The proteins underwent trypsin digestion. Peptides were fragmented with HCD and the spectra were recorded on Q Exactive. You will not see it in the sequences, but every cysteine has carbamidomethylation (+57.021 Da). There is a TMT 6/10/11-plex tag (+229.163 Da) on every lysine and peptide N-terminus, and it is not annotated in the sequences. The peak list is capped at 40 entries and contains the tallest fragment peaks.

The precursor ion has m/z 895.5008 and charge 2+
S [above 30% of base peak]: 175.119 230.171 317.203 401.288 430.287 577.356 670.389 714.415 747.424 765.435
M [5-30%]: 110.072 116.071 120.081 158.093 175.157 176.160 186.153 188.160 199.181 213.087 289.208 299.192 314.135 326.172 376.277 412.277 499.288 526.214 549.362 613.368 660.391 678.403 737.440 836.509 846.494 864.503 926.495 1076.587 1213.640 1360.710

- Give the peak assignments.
  175.119 = y1 +R; 401.288 = y3 +LL; 613.368 = y5 +PD; 714.415 = y6 +T; 926.495 = y8 +PD; 1213.640 = y11 +TSV; 1360.710 = y12 +F; 317.203 = b1 +S; 430.287 = b2 +I; 577.356 = b3 +F; 678.403 = b4 +T; 765.435 = b5 +S; 864.503 = b6 +V; 1076.587 = b8 +PD; 158.093 = y1-NH3; 499.288 = y4-NH3; 412.277 = b2-H2O; 660.391 = b4-H2O; 747.424 = b5-H2O; 846.494 = b6-H2O; 289.208 = a1; 549.362 = a3; 737.440 = a5; 836.509 = a6; 213.087 = PD internal; 314.135 = PDT internal; 326.172 = PDL internal; 526.214 = PDTPD internal; 120.081 = imm F; 230.171 = cleaved tag

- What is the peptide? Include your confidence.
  {"SIFTSVPDTPDLLR": 0.99}

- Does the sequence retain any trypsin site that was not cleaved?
  There are none.

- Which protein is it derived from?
  Nebulin (Neb, A0A571BF58), residues 5894 to 5907.

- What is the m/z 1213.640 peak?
  Assignment for m/z 1213.640: y11, i.e. the last 11 residues (TSVPDTPDLLR), charge 1+.

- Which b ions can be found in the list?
  b1, b2, b3, b4, b5, b6 and b8.